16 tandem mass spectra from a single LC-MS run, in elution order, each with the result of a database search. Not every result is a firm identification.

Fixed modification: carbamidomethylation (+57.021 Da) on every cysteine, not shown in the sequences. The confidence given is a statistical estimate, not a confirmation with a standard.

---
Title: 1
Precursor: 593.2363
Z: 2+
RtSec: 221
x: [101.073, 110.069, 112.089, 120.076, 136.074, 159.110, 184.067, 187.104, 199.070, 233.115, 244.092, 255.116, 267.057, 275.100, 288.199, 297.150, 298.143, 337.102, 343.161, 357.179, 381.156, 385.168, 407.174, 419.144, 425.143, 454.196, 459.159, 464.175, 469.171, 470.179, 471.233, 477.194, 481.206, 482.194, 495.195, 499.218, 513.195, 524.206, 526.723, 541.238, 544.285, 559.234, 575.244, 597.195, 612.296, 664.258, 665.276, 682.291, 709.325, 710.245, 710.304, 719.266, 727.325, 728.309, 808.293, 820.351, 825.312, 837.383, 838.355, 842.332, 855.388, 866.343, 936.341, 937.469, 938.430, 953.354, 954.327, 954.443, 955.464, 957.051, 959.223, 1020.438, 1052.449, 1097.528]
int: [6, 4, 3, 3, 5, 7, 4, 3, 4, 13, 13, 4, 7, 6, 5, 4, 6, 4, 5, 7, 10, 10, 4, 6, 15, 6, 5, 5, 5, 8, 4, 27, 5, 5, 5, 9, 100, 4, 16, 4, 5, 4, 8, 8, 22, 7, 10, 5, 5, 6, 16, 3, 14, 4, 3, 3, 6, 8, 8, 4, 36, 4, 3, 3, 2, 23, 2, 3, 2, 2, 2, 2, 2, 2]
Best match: S[Phospho]VSENLDQVD
How sure: 0.55
Next best: SVS[Phospho]ENLDQVD (confidence 0.40)
The site of the modification is ambiguous.
Identified fragments for the leading candidate:
mz,ion
855.388,b8-H3PO4
953.354,b8
612.296,b6-H3PO4
727.325,b7-H3PO4
233.115,y2
385.168,b4-H3PO4
499.218,b5-H3PO4
597.195,b5
357.179,ENL internal
825.312,b7
101.073,immonium Q
343.161,y3-H2O
808.293,b7-NH3
936.341,b8-NH3
954.443,b9-H3PO4
1052.449,b9

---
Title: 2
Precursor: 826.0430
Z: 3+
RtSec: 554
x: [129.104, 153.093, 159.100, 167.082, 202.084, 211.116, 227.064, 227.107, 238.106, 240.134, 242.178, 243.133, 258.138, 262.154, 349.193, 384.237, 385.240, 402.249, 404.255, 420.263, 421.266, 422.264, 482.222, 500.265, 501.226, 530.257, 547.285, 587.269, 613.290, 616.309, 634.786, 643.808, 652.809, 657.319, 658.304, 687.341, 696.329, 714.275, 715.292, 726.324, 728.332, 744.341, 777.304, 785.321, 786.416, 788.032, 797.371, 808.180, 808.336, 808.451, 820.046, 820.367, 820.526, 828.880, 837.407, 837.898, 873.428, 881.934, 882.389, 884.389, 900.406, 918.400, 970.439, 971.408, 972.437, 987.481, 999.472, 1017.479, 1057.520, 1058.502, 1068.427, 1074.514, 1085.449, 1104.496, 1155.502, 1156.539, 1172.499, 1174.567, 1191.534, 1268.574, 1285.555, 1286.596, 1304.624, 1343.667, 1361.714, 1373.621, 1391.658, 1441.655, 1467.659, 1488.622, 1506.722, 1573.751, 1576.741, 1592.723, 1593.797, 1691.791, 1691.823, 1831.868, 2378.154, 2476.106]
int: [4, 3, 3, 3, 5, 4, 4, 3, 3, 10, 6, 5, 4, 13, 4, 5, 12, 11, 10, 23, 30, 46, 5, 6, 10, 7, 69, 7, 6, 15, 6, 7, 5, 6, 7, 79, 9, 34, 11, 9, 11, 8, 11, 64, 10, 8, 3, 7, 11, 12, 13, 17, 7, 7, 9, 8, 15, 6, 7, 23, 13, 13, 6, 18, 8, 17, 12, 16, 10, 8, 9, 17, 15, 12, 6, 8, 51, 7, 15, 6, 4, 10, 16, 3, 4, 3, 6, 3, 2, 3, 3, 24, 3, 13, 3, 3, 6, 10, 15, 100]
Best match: EKLEEDSSVSSLSNSVAS[Phospho]PSTSR
How sure: 0.99
Share of listed intensity explained: 66%
Cleavages seen: 14 of 22
Order not shown by the fragments: E1-E4, E5-D6, P19-T21, S22-R23
Identified fragments:
mz,ion
2476.106,p
687.341,y7-H3PO4
547.285,y5
785.321,y7
1172.499,y11
714.275,y6
884.389,y8
971.408,y9
820.367,p-NH3+++
1074.514,y11-H3PO4
987.481,y10-H3PO4
1017.479,b9
1304.624,b12
1191.534,b11
1085.449,y10
873.428,y9-H3PO4
616.309,y6-H3PO4
918.400,b8
900.406,b8-H2O
820.046,p-H2O+++
1592.723,b15
262.154,y2
999.472,b9-H2O
1104.496,b10
1286.596,b12-H2O
786.416,y8-H3PO4
240.134,b2-H2O
1831.868,b18-H3PO4
837.407,b16-H2O++
726.324,b6-H2O
696.329,b13++
1068.427,y10-NH3
744.341,b6
837.898,b16-NH3++
530.257,y5-NH3
643.808,b12-H2O++
587.269,b11-H2O++
881.934,b17++
1268.574,y12-NH3
500.265,b4
1391.658,b13
634.786,y12-NH3++
202.084,SN internal
243.133,LE internal
652.809,b12++
1285.555,y12
1691.791,b16
1441.655,y14-H2O
1373.621,b13-H2O

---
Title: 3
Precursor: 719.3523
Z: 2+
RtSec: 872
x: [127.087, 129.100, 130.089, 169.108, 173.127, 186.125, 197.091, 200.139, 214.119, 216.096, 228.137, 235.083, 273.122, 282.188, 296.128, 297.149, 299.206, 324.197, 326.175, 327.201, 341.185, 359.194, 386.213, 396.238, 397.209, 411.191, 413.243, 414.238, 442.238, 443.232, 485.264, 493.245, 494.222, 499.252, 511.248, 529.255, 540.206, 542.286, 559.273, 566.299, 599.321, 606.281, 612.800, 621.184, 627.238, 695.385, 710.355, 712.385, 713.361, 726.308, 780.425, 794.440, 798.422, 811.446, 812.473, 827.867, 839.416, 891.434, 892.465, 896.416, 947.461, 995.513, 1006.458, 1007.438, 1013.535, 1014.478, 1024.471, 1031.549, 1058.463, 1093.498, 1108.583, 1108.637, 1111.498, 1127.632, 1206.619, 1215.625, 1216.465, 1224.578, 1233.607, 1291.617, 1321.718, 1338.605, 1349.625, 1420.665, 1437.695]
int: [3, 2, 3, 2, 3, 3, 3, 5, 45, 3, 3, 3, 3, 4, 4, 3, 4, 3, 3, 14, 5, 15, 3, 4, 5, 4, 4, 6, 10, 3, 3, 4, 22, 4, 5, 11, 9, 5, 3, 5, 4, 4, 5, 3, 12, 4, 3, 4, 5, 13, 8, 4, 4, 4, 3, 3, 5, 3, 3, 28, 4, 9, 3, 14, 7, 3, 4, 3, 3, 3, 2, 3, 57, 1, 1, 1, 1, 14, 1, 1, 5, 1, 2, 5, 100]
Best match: VNISQGLVST[Phospho]PDK
How sure: 0.99
Share of listed intensity explained: 70%
Cleavages seen: 11 of 12
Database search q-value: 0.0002
Order not shown by the fragments: P11-D12
Identified fragments:
mz,ion
1437.695,p
1111.498,y10
214.119,b2
896.416,y8
359.194,y3
327.201,b3
1007.438,y9-NH3
1224.578,y11
726.308,y6
627.238,y5
529.255,y5-H3PO4
442.238,y4-H3PO4
540.206,y4
1013.535,y10-H3PO4
414.238,b4
341.185,y3-H2O
542.286,b5
612.800,y11++
397.209,b4-NH3
712.385,b7
798.422,y8-H3PO4
794.440,b8-NH3
599.321,b6
1024.471,y9
299.206,a3
411.191,y7-H2O++
695.385,b7-NH3
186.125,a2
710.355,p-H2O++
273.122,SQG internal
1006.458,y9-H2O
197.091,b2-NH3
1093.498,y10-H2O
1291.617,b12
1338.605,y12

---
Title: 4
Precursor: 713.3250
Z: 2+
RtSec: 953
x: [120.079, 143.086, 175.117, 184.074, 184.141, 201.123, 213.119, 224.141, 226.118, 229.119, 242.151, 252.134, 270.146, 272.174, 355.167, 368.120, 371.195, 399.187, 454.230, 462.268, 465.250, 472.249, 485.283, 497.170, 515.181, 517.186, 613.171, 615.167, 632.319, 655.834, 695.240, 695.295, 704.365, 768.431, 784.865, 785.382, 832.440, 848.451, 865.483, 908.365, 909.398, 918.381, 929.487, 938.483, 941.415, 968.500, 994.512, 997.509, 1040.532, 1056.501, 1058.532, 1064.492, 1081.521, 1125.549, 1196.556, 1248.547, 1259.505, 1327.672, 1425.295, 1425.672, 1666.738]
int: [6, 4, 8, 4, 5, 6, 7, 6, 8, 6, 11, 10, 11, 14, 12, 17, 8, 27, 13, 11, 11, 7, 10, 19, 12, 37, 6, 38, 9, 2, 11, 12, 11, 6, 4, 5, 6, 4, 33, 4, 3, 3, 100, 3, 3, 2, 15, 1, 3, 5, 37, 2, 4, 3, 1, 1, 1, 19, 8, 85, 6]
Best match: S[Phospho]TVEPSLM[Oxidation]NVPR
How sure: 0.65
Next best: ST[Phospho]VEPSLM[Oxidation]NVPR (confidence 0.30)
The site of the modification is ambiguous.
Identified fragments for the leading candidate:
mz,ion
929.487,y8
1058.532,y9
399.187,b4-H3PO4
497.170,b4
368.120,b3
272.174,y2
270.146,b3-H3PO4
465.250,y8++
485.283,y4
632.319,y5
175.117,y1
832.440,y7
1056.501,b10-H3PO4
1040.532,y9-H2O

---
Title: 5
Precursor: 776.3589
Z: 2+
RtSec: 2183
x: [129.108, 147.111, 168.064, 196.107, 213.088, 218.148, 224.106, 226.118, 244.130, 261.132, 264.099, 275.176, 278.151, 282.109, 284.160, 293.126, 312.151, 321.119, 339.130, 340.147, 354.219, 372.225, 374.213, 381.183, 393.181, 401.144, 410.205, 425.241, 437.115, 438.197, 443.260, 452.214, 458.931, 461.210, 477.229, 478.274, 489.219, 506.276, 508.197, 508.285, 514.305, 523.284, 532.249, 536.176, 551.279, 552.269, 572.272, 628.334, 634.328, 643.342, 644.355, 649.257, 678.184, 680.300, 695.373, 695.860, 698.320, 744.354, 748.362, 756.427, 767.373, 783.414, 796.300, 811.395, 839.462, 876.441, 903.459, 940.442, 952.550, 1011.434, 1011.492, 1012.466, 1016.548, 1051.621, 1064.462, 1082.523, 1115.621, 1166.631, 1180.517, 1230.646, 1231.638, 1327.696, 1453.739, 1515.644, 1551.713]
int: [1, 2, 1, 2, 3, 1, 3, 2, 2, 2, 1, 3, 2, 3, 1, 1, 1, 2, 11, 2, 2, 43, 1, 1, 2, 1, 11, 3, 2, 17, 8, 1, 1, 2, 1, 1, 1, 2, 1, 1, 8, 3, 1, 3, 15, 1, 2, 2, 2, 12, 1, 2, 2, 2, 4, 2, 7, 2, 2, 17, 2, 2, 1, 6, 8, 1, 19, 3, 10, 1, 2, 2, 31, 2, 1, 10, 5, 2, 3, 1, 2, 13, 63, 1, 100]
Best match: GS[Phospho]PDVLM[Oxidation]IEAAPGAK
How sure: 0.99
Share of listed intensity explained: 71%
Cleavages seen: 13 of 14
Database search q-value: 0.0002
Order not shown by the fragments: G1-S2
Identified fragments:
mz,ion
1551.713,p
372.225,y4
1016.548,y10
903.459,y9
756.427,y8
438.197,b5-H3PO4
551.279,b6-H3PO4
1327.696,y13
643.342,y7
339.130,b4-H3PO4
952.550,y10-CH4SO
1082.523,b11-H3PO4
443.260,y5
514.305,y6
839.462,y9-CH4SO
698.320,b7-H3PO4
811.395,b8-H3PO4
1115.621,y11
940.442,b9-H3PO4
1180.517,b11
224.106,b3-H3PO4
425.241,PDVL internal
213.088,PD internal
275.176,y3
536.176,b5
226.118,APG internal
572.272,PDVLM[Oxidation] internal
1051.621,y11-CH4SO
649.257,b6
461.210,M[Oxidation]IEA internal
437.115,b4
147.111,y1
1011.492,b10-H3PO4
218.148,y2
796.300,b7
374.213,LM[Oxidation]I internal
1230.646,y12

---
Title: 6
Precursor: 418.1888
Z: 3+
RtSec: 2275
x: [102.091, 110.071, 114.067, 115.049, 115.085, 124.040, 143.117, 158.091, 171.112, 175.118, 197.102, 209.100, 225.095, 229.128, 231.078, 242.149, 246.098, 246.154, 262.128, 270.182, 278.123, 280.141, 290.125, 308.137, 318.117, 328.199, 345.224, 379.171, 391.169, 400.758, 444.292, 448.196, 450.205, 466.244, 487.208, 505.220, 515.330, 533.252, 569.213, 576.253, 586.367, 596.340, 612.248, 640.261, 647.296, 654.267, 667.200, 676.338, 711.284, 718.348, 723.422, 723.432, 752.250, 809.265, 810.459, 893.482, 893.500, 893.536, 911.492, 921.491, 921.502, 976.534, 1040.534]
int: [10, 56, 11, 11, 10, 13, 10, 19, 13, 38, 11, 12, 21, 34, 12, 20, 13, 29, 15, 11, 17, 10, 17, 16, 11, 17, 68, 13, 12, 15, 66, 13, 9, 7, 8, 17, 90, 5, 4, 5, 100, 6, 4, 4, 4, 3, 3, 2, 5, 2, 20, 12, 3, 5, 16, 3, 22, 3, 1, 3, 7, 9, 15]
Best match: GGM[Oxidation]T[Phospho]SHAAVVAR
How sure: 0.65
Next best: GGM[Oxidation]TS[Phospho]HAAVVAR (confidence 0.30)
The site of the modification is ambiguous.
Identified fragments for the leading candidate:
mz,ion
586.367,y6
515.330,y5
345.224,y3
444.292,y4
110.071,immonium H
175.118,y1
229.128,y2-NH3
246.154,y2
893.500,y9-H3PO4
242.149,AAV internal
723.422,y7
158.091,y1-NH3
328.199,y3-NH3
810.459,y8
1040.534,y10-H3PO4
171.112,AV internal
270.182,AVV internal
115.049,b2
280.141,HAA internal
143.117,AV-CO internal
711.284,b8-H3PO4
809.265,b8
569.213,b6-H3PO4
667.200,b6

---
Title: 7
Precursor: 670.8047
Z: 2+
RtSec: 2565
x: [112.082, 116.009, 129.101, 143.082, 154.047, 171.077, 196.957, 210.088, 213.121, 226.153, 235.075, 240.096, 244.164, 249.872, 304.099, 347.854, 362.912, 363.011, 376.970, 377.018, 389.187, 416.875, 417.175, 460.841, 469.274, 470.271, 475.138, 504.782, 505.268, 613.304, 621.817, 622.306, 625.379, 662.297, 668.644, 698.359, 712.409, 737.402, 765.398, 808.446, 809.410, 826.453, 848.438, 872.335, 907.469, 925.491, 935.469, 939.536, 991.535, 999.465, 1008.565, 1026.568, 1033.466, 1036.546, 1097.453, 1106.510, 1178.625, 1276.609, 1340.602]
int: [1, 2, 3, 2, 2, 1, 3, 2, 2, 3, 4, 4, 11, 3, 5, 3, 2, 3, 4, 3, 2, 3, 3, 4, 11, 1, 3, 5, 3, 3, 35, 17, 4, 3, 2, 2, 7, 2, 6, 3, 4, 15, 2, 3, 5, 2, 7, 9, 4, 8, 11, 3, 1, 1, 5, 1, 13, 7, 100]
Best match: SM[Oxidation]S[Phospho]LNSRPQPK
How sure: 0.98
Share of listed intensity explained: 65%
Cleavages seen: 7 of 10
Order not shown by the fragments: S1-M2, P8-Q9, P10-K11
Identified fragments:
mz,ion
1340.602,p
621.817,p-H3PO4++
826.453,y7
1008.565,y9-H3PO4
469.274,y4
244.164,y2
939.536,y8
999.465,b9-H3PO4
712.409,y6
304.099,b3-H3PO4
1097.453,b9
504.782,y9-H3PO4++
235.075,b2
625.379,y5
808.446,y7-H2O
872.335,b7
417.175,b4-H3PO4
662.297,p-NH3++
129.101,y1-H2O
226.153,y2-H2O
171.077,b2-CH4SO
470.271,y8++

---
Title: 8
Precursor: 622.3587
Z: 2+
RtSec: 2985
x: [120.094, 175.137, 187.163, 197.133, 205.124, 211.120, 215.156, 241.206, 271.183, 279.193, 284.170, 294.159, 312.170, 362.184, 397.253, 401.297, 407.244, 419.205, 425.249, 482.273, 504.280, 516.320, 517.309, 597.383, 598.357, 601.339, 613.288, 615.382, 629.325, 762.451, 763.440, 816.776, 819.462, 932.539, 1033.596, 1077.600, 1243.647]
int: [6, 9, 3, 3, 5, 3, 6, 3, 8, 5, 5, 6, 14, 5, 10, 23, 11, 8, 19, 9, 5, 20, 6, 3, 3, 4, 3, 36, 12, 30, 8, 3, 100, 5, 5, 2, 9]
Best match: [Gln->pyro-Glu]-QVTLGFVDLLR
How sure: 0.99
Share of listed intensity explained: 53%
Cleavages seen: 6 of 10
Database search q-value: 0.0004
Order not shown by the fragments: Q1-V2, D8-R11
Identified fragments:
mz,ion
819.462,y7
615.382,y5
762.451,y6
516.320,y4
629.325,b6
517.309,y9++
932.539,y8
1033.596,y9
597.383,y5-H2O
598.357,y5-NH3

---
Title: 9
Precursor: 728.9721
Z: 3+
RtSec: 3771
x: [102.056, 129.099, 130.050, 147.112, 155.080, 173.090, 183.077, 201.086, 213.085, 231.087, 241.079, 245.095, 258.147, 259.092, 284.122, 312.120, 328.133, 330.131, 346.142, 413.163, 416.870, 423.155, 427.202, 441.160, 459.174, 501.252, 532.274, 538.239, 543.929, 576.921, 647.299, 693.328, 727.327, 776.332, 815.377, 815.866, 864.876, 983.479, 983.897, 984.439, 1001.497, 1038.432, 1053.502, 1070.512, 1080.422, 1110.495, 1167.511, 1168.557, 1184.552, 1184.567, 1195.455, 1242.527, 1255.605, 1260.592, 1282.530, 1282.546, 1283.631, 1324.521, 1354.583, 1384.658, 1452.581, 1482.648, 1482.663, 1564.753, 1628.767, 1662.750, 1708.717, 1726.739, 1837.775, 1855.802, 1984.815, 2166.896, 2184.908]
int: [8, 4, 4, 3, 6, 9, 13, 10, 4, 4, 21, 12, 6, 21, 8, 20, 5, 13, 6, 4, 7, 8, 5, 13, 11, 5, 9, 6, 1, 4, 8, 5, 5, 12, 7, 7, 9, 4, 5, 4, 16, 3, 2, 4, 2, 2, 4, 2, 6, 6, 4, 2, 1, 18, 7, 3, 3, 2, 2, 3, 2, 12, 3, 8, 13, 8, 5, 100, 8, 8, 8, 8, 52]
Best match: EAEEPM[Oxidation]TVNS[Phospho]PKEDEQQK
How sure: 0.99
Share of listed intensity explained: 70%
Cleavages seen: 10 of 17
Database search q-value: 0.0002
Order not shown by the fragments: E1-A2, P5-M6, T7-V8, N9-S10, P11-K12, E15-Q17
Identified fragments:
mz,ion
1726.739,y14
2184.908,p
259.092,EE internal
312.120,b3-H2O
1001.497,y8
1628.767,y14-H3PO4
183.077,b2-H2O
330.131,b3
441.160,b4-H2O
1482.648,y12
245.095,PM[Oxidation] internal
776.332,y6
459.174,b4
201.086,b2
532.274,y4
173.090,a2
647.299,y5
1855.802,y15
1837.775,y15-H2O
1662.750,y14-CH4SO
102.056,a1
1984.815,y16
1282.530,y10
258.147,y2-NH3
1184.552,y10-H3PO4
346.142,PM[Oxidation]T internal
727.327,PKEDEQ internal
1708.717,y14-H2O
983.897,y16-H2O++
328.133,PM[Oxidation]T-H2O internal
501.252,y8++
1070.512,y9-H3PO4
983.479,y8-H2O
1384.658,y12-H3PO4
147.112,y1
1283.631,y11-H3PO4

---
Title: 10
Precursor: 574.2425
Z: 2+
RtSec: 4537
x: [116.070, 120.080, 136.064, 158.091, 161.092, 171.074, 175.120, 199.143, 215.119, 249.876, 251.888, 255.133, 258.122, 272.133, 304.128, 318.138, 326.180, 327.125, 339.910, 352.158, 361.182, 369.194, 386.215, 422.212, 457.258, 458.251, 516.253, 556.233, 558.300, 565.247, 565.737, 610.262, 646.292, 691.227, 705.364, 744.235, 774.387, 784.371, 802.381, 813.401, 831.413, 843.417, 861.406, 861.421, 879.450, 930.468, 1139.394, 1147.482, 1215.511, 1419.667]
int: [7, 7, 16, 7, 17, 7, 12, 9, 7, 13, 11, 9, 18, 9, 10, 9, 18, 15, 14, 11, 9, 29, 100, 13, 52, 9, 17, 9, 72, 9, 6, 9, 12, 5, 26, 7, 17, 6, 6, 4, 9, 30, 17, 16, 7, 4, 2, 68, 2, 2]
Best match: TSSS[Phospho]FTAPGGR
How sure: 0.90
Next best: TSS[Phospho]SFTAPGGR (confidence 0.05)
The site of the modification is ambiguous.
Share of listed intensity explained: 57%
Cleavages seen: 5 of 10
Order not shown by the fragments: T1-S4, P8-G10
Identified fragments for the leading candidate:
mz,ion
386.215,y4
558.300,y6
1147.482,p
457.258,y5
369.194,y4-NH3
705.364,y7
774.387,y8-H3PO4
161.092,a2
861.421,y9-H3PO4
175.120,y1
272.133,y3-NH3
565.247,p-H2O++
158.091,y1-NH3
120.080,immonium F
171.074,b2-H2O
565.737,p-NH3++
691.227,b6

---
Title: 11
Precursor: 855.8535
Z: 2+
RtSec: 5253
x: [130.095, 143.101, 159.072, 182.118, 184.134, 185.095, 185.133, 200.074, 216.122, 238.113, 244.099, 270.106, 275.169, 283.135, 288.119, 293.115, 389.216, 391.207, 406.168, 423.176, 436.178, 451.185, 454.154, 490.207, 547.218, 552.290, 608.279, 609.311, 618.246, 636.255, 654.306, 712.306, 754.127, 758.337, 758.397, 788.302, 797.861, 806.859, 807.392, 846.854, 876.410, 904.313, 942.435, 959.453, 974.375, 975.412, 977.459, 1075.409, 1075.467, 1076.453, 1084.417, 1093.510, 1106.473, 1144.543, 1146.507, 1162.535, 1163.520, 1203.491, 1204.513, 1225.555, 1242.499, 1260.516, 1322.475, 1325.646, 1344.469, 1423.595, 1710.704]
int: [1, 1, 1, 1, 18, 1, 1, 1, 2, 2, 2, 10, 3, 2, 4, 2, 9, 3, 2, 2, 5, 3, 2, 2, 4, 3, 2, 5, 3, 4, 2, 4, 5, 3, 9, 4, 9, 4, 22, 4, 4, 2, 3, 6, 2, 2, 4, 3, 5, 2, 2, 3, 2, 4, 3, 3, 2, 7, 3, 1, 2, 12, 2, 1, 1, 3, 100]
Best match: ASEYGGATS[Phospho]PTGYNQK
How sure: 0.95
Share of listed intensity explained: 63%
Cleavages seen: 8 of 15
Order not shown by the fragments: A1-E3, G6-A7, T8-S9, P10-T11, G12-Y13, Q15-K16
Identified fragments:
mz,ion
1710.704,p
807.392,y7
1260.516,y12
270.106,b3-H2O
389.216,y3
1203.491,y11
1075.467,y9
609.311,y5
846.854,p-H2O++
977.459,y9-H3PO4
288.119,b3
876.410,y8-H3PO4
636.255,b7
712.306,y13++
806.859,p-H3PO4++
547.218,b6-H2O
618.246,b7-H2O
451.185,b4
1162.535,y12-H3PO4
1423.595,y13
275.169,y2
1084.417,b11-H2O
1242.499,y12-H2O
1322.475,b13
904.313,b9

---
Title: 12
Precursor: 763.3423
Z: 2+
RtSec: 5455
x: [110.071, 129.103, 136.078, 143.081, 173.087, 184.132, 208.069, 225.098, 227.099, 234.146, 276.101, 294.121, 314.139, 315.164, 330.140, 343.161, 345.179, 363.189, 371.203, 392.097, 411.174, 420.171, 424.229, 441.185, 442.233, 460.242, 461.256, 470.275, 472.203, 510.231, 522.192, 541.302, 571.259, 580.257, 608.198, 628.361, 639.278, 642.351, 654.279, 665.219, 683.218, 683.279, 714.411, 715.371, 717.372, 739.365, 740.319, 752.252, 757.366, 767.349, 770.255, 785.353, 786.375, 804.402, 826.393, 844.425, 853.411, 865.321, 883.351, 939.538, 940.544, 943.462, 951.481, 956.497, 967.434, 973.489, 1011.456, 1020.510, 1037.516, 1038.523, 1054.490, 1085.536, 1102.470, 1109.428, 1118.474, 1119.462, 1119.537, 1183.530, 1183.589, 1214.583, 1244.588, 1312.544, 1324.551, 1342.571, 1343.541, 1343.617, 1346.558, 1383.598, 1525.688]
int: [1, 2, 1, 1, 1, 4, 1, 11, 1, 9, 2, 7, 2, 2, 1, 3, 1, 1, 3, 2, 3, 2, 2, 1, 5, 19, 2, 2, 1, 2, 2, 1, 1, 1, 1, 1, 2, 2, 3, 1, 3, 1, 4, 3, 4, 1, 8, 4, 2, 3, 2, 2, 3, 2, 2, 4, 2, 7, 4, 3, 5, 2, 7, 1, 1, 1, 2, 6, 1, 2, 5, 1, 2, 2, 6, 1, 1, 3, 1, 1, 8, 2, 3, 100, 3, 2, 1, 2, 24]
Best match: AAAEESNLTVES[Phospho]PK
How sure: 0.85
Share of listed intensity explained: 14%
Cleavages seen: 8 of 13
Order not shown by the fragments: V10-K14
Identified fragments:
mz,ion
740.319,y6
1054.490,y9
442.233,y4-H3PO4
343.161,b4
1183.530,y10
786.375,b8
315.164,a4
642.351,y6-H3PO4
639.278,y5
522.192,y4-H2O
853.411,y7
129.103,y1-H2O
1383.598,y12
1312.544,y11
143.081,b2
472.203,b5
967.434,y8
956.497,y9-H3PO4
541.302,y5-H3PO4
1085.536,y10-H3PO4
1214.583,y11-H3PO4

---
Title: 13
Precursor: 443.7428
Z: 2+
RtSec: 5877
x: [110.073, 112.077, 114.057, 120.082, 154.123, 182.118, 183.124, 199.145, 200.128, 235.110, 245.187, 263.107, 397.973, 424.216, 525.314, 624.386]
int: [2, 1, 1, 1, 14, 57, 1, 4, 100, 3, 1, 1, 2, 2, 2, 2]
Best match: DFVAGLHK
How sure: 0.90
Share of listed intensity explained: 5%
Cleavages seen: 2 of 7
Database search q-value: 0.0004
Order not shown by the fragments: D1-F2, A4-K8
Identified fragments:
mz,ion
235.110,a2
624.386,y6
110.073,immonium H
525.314,y5
263.107,b2
120.082,immonium F

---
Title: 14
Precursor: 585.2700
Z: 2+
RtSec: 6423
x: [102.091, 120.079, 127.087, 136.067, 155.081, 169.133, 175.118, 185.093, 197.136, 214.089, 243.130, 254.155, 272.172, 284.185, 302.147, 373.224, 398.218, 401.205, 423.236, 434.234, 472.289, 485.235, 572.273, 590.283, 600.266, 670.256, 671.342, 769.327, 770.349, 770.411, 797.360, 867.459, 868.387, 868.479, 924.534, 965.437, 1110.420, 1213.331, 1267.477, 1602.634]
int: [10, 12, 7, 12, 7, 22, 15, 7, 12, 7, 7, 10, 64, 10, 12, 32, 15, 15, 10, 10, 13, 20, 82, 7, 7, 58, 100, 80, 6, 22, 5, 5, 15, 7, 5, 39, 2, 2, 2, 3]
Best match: FGPVVSSGS[Phospho]PR
How sure: 0.98
Share of listed intensity explained: 73%
Cleavages seen: 6 of 10
Order not shown by the fragments: F1-G2, S6-S9
Identified fragments:
mz,ion
671.342,y7-H3PO4
572.273,y6-H3PO4
769.327,y7
272.172,y2
670.256,y6
965.437,y9
770.411,y8-H3PO4
485.235,y5-H3PO4
175.118,y1
398.218,y4-H3PO4
868.387,y8
120.079,immonium F
302.147,b3
434.234,y9-H3PO4++
243.130,y5-H3PO4++
127.087,GP-CO internal
155.081,GP internal
867.459,y9-H3PO4

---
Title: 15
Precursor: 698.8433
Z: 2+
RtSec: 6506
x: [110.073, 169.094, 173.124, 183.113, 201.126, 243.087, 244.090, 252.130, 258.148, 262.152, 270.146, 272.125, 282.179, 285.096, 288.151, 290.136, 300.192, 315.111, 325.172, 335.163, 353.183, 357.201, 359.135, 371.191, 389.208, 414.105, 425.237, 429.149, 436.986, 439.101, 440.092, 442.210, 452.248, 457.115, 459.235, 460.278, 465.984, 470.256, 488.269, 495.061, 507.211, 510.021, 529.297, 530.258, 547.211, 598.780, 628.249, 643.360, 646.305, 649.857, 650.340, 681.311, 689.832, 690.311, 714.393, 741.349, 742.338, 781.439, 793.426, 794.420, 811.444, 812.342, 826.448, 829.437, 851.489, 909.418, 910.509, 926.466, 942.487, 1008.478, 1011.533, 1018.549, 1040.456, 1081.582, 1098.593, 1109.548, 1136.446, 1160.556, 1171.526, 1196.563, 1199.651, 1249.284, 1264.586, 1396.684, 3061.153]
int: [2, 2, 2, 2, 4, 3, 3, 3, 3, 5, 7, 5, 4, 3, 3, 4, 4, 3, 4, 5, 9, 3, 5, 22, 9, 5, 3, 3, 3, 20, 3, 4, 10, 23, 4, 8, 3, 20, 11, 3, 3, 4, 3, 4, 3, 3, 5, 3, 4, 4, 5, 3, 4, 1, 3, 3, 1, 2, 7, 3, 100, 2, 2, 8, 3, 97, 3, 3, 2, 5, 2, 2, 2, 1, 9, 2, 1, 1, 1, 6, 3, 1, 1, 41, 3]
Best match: VTSTVPALAQS[Phospho]SR
How sure: 0.95
Share of listed intensity explained: 66%
Cleavages seen: 7 of 12
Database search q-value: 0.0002
Order not shown by the fragments: V1-T2, P6-L8, A9-Q10, S12-R13
Identified fragments:
mz,ion
811.444,y8-H3PO4
909.418,y8
1396.684,p
371.191,b4-H2O
470.256,b5-H2O
488.269,b5
389.208,b4
1098.593,y11-H3PO4
460.278,a5
270.146,b3-H2O
1196.563,y11
262.152,y2
628.249,y5
272.125,TST-H2O internal
1008.478,y9
689.832,p-H2O++
201.126,b2
290.136,TST internal
530.258,y5-H3PO4
282.179,PAL internal
459.235,y4-H3PO4
649.857,p-H3PO4++
643.360,y6-H3PO4
429.149,y3
714.393,y7-H3PO4
598.780,y11++
288.151,b3
910.509,y9-H3PO4
1199.651,y12-H3PO4
1109.548,y10
183.113,b2-H2O

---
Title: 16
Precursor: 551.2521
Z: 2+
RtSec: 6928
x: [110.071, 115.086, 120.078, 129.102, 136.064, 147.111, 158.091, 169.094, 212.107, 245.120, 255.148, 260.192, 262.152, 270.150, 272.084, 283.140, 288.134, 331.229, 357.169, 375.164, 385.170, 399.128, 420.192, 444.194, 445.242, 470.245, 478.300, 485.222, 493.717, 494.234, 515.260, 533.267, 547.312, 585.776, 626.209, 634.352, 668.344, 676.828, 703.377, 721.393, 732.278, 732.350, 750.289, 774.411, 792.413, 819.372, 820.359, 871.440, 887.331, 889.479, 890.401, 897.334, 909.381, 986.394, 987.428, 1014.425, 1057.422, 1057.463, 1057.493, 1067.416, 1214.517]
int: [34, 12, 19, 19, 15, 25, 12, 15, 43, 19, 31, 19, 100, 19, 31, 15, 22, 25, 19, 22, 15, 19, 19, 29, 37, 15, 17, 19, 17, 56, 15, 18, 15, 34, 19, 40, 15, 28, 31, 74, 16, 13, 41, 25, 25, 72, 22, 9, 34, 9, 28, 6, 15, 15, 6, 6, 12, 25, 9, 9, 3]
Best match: GGPASSS[Phospho]FAIK
How sure: 0.55
Next best: GGPASS[Phospho]SFAIK (confidence 0.40)
The site of the modification is ambiguous.
Identified fragments for the leading candidate:
mz,ion
721.393,y7-H3PO4
819.372,y7
494.234,y9++
212.107,b3
634.352,y6-H3PO4
445.242,y9-H3PO4++
890.401,y8
792.413,y8-H3PO4
147.111,y1
331.229,y3
120.078,immonium F
129.102,y1-H2O
260.192,y2
485.222,y9-H2O++
478.300,y4
283.140,b4
889.479,y9-H3PO4

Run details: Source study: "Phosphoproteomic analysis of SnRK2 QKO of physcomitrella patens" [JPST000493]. Enzyme used for proteolysis: trypsin. Spectra from TripleTOF 5600.